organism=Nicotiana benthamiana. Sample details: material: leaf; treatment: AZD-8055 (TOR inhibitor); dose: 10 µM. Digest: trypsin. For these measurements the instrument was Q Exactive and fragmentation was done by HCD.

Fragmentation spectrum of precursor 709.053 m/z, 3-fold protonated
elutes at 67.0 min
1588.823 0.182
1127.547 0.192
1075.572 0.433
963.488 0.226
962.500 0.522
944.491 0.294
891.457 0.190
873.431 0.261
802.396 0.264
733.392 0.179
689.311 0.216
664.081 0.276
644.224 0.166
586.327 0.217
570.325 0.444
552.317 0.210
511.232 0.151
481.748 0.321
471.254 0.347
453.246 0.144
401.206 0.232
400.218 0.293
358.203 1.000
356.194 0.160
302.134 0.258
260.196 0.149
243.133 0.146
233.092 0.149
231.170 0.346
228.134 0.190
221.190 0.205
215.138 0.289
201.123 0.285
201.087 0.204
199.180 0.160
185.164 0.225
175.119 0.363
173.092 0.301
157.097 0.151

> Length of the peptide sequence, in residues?
21 amino acid residues.

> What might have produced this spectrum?
* VGATAAVYSAAILEYLTAEVL (confidence 99%)

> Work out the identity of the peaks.
- 231.170: y2
- 157.097: b2
- 228.134: b3
- 400.218: b5
- 471.254: b6
- 570.325: b7
- 733.392: b8
- 891.457: b10
- 962.500: b11
- 1075.572: b12
- 453.246: b6-H2O
- 552.317: b7-H2O
- 944.491: b11-H2O
- 173.092: internal AT
- 201.087: internal AE
- 215.138: internal LT
- 243.133: internal LE
- 302.134: internal TAE
- 401.206: internal TAEV

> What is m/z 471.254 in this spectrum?
m/z 471.254 represents b6, namely the first 6 residues (VGATAA), charge 1+.

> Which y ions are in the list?
y2.